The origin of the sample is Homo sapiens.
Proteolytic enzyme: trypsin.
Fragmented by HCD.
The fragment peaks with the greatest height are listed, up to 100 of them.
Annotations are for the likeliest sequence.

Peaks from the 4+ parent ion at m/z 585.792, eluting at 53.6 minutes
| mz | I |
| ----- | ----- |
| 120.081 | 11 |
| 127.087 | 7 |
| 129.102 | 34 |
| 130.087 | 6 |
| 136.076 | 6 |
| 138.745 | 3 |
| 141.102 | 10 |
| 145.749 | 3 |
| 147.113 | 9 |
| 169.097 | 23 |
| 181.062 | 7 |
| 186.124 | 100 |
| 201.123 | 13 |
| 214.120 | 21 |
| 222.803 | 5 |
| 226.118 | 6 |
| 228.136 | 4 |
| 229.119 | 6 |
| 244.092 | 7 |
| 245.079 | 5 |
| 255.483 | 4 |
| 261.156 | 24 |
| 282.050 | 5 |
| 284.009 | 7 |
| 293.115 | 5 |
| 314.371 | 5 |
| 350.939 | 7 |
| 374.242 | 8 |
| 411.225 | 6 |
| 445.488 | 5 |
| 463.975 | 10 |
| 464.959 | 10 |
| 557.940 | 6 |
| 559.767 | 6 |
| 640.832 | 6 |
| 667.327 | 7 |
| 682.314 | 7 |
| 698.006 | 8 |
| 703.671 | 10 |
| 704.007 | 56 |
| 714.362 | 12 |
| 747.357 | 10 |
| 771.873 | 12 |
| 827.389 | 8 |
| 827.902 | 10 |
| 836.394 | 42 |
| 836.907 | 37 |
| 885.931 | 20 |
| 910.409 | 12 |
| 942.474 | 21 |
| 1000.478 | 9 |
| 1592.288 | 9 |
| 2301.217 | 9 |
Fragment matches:
F immonium: 120.08
y1-H2O: 129.10
y1-NH3: 130.09
Y immonium: 136.08
y1: 147.11
a2: 186.12
int. DL-CO: 201.12
b2: 214.12
int. VQ: 228.14
int. DL: 229.12
int. QD: 244.09
y2: 261.16
int. YE: 293.12
y3: 374.24
y13+++: 557.94
y10++: 640.83
y11++: 714.36
y6: 747.36
y12++: 771.87
y13-H2O++: 827.39
y13++: 836.39
y14++: 885.93
y7: 910.41
y15++: 942.47
Top hit: NVQDLVEDFKNKYEDEINK
Estimated probability: 99%
Molecular formula: C102H158N26O37
Calculated monoisotopic mass: 2339.1281 Da
Matched intensity: 58%
Bonds covered: 12 of 18
Protein: Keratin, type II cytoskeletal 79 (KRT79, Q5XKE5)
Protein positions: 222-240
Measured neutral mass: 2339.139 Da
Order not fixed by the main ion series: N1-V2, Q3-D4, K10-K12, E14-E16